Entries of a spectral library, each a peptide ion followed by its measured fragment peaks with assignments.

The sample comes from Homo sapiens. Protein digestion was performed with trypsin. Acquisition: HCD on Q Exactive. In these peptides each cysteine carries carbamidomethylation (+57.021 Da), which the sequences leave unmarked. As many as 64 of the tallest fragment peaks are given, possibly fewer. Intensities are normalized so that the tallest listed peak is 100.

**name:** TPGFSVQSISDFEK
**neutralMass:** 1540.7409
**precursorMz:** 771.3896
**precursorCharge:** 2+
Peak m/z & intensity & Annotation \\
120.0820 & 75 & imm F \\
129.1037 & 60 & y1-H2O+ \\
130.0867 & 29 & y1-NH3+ \\
136.0770 & 42 &  \\
147.1144 & 59 & y1+ \\
155.0835 & 36 &  \\
171.1142 & 63 & a2+ \\
175.1204 & 30 &  \\
183.1512 & 20 &  \\
199.1105 & 52 & b2+ \\
213.0885 & 36 &  \\
215.1417 & 52 &  \\
238.1205 & 24 & b3-H2O+ \\
256.1317 & 58 & b3+ \\
258.1491 & 28 & y2-H2O+ \\
270.1112 & 17 &  \\
276.1572 & 20 & y2+ \\
287.1382 & 21 &  \\
302.1555 & 22 & internal-PGF \\
341.1933 & 18 &  \\
371.1731 & 20 &  \\
375.2075 & 48 & a4+ \\
398.1686 & 56 &  \\
403.2020 & 30 & b4+ \\
423.2267 & 36 & y3+ \\
470.2391 & 22 &  \\
475.2288 & 41 &  \\
497.2421 & 38 &  \\
538.2526 & 21 & y4+ \\
571.2973 & 20 & b6-H2O+ \\
588.3216 & 21 &  \\
589.3115 & 25 & b6+ \\
616.3195 & 17 & internal-PGFSVQ \\
625.2896 & 60 & y5+ \\
650.3474 & 82 &  \\
689.3671 & 66 &  \\
691.3636 & 18 &  \\
712.3586 & 17 & y13-NH3++ \\
720.8653 & 61 & y13++ \\
721.3593 & 68 & y6-NH3+ \\
738.3793 & 26 & y6+ \\
762.8835 & 19 & precursor-NH3++ \\
802.4525 & 73 &  \\
803.4546 & 83 &  \\
825.4070 & 74 & y7+ \\
901.5195 & 35 &  \\
902.5146 & 59 &  \\
903.5054 & 17 &  \\
926.5450 & 19 &  \\
936.4492 & 50 & y8-NH3+ \\
953.4777 & 52 & y8+ \\
954.4573 & 34 &  \\
1035.5111 & 18 & y9-NH3+ \\
1052.5425 & 42 & y9+ \\
1086.6089 & 28 &  \\
1087.6044 & 40 &  \\
1088.5903 & 18 &  \\
1119.5383 & 18 & b11+ \\
1139.5701 & 100 & y10+ \\
1140.5597 & 62 &  \\
1202.6445 & 29 &  \\
1286.6560 & 25 & y11+ \\
1299.6815 & 54 &  \\
1343.6676 & 58 & y12+ \\
Probability: 0.99

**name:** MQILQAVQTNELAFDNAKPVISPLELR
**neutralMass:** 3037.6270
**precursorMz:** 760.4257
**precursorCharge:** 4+
Peak m/z & intensity & Annotation \\
216.1003 & 14 &  \\
217.1365 & 15 &  \\
221.1406 & 11 &  \\
229.1219 & 9 &  \\
245.1313 & 16 &  \\
260.1105 & 16 & b2+ \\
283.1074 & 13 &  \\
288.2076 & 8 & y2+ \\
300.1333 & 17 &  \\
300.1985 & 10 &  \\
368.1973 & 14 &  \\
373.1940 & 8 & b3+ \\
396.1902 & 21 &  \\
413.2178 & 17 &  \\
456.3272 & 16 &  \\
481.2787 & 10 &  \\
487.2966 & 12 &  \\
509.2783 & 16 &  \\
526.3022 & 8 &  \\
602.3237 & 11 &  \\
611.3236 & 71 &  \\
627.3792 & 8 & y5+ \\
660.8596 & 7 &  \\
664.3098 & 20 &  \\
685.3783 & 11 & b6+ \\
692.3841 & 9 &  \\
714.4052 & 12 & y6+ \\
725.3508 & 8 &  \\
749.4115 & 17 &  \\
751.9218 & 39 &  \\
763.4000 & 12 &  \\
777.3955 & 11 &  \\
799.9586 & 9 & y14++ \\
800.4498 & 9 &  \\
827.4964 & 7 & y7+ \\
835.4671 & 17 & y15++ \\
844.4507 & 7 &  \\
878.4510 & 24 &  \\
887.4740 & 9 &  \\
892.0109 & 10 & y16++ \\
896.4761 & 59 &  \\
897.4613 & 21 &  \\
956.5191 & 9 & y17++ \\
960.4894 & 13 &  \\
961.5092 & 8 &  \\
973.5166 & 15 &  \\
977.5224 & 33 &  \\
978.5107 & 15 &  \\
995.5432 & 100 & b9-H2O+ \\
1013.5477 & 7 & b9+ \\
1014.5641 & 8 &  \\
1023.6286 & 49 & y9+ \\
1039.4910 & 8 &  \\
1064.5801 & 9 &  \\
1086.5813 & 13 &  \\
1108.6315 & 43 &  \\
1119.6019 & 14 & y20-NH3++ \\
1122.6073 & 12 &  \\
1124.5955 & 15 &  \\
1193.6211 & 11 &  \\
1199.6443 & 8 &  \\
1220.6223 & 8 &  \\
1221.6487 & 100 &  \\
1222.6315 & 45 &  \\
Probability: 0.99